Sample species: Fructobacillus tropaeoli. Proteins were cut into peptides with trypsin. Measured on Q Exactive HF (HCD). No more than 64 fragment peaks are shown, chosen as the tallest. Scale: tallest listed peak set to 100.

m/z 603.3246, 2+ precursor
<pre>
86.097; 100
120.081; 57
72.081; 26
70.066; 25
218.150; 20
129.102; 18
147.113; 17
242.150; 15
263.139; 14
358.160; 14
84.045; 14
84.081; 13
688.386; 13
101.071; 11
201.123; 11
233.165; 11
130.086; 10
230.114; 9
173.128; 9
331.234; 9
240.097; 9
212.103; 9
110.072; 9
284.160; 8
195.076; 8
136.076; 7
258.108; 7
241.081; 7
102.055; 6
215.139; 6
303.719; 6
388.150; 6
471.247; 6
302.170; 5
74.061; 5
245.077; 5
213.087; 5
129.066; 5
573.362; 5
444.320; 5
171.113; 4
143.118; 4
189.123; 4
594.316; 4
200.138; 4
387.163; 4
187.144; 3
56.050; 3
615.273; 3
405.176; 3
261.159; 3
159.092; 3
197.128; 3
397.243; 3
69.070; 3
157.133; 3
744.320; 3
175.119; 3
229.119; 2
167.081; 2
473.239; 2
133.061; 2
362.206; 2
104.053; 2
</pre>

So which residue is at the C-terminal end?
Lysine [K].

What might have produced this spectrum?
{"QEFIDELLAK": "very high"}

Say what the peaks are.
147.113 -> y1, 218.150 -> y2, 331.234 -> y3, 444.320 -> y4, 573.362 -> y5, 688.386 -> y6, 258.108 -> b2, 405.176 -> b3, 129.102 -> y1-H2O, 130.086 -> y1-NH3, 200.138 -> y2-H2O, 201.123 -> y2-NH3, 240.097 -> b2-H2O, 241.081 -> b2-NH3, 387.163 -> b3-H2O, 388.150 -> b3-NH3, 615.273 -> b5-H2O, 744.320 -> b6-H2O, 101.071 -> a1, 230.114 -> a2, 594.316 -> precursor-H2O++, 229.119 -> internal ID, 233.165 -> internal FI-CO, 245.077 -> internal DE, 261.159 -> internal FI, 358.160 -> internal IDE, 471.247 -> internal IDEL, 84.045 -> imm. E-H2O, 84.081 -> imm. K-NH3, 86.097 -> imm. L/I, 102.055 -> imm. E, 120.081 -> imm. F

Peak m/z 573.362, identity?
The signal at m/z 573.362 corresponds to y5, namely the last 5 residues (ELLAK), charge 1+.